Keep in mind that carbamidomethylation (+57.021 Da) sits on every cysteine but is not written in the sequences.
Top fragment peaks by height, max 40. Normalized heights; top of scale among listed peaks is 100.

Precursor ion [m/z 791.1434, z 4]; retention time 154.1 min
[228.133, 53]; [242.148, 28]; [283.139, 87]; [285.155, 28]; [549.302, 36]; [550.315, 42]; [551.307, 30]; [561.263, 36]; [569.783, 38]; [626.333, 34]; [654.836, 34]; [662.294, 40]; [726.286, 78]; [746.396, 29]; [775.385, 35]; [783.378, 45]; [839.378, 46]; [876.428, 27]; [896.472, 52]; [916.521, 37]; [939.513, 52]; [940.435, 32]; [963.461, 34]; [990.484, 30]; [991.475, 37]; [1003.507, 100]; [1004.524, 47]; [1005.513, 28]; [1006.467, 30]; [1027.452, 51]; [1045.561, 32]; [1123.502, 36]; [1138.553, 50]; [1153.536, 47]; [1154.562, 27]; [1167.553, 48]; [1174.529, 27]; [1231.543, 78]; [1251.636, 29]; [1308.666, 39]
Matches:
* FQEHLQLQNLGINPANIGFSTLTM[+15.9949]ESDK | 90%
Formula: C138H217N37O46S; Error: -1.7 ppm; Matched intensity: 70%; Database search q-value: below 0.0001; Neutral mass: 3160.544 Da; Order not fixed by the main ion series: Q2-Q6, Q8-N9, I12-I17, T23-K28
Explained peaks:
| m/z | ion |
|---|---|
| 1003.507 | y19-H2O²⁺ |
| 283.139 | internal-NPA |
| 726.286 | y6 |
| 1231.543 | y11 |
| 228.133 | internal-NL |
| 896.472 | b7 |
| 1027.452 | y9 |
| 1138.553 | b9 |
| 1167.553 | y11-CH4SO |
| 839.378 | y7 |
| 783.378 | b6 |
| 662.294 | y6-CH4SO |
| 1308.666 | b11 |
| 569.783 | b9²⁺ |
| 561.263 | b9-NH3²⁺ |
| 775.385 | y7-CH4SO |
| 963.461 | y9-CH4SO |
| 626.333 | b10²⁺ |
| 654.836 | b11²⁺ |
| 940.435 | y8 |
| 1251.636 | b10 |
| 242.148 | internal-LQ |
| 285.155 | internal-NLG |
| 1005.513 | y27³⁺ |
| 876.428 | y8-CH4SO |
| 1174.529 | y10 |

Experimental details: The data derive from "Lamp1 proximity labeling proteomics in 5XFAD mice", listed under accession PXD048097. This sample is of Mus musculus origin. Experimental condition: treatment: proximity labeling with Lamp1 bait. The sample was digested using trypsin. Fragment spectra were generated by HCD and measured on Q Exactive.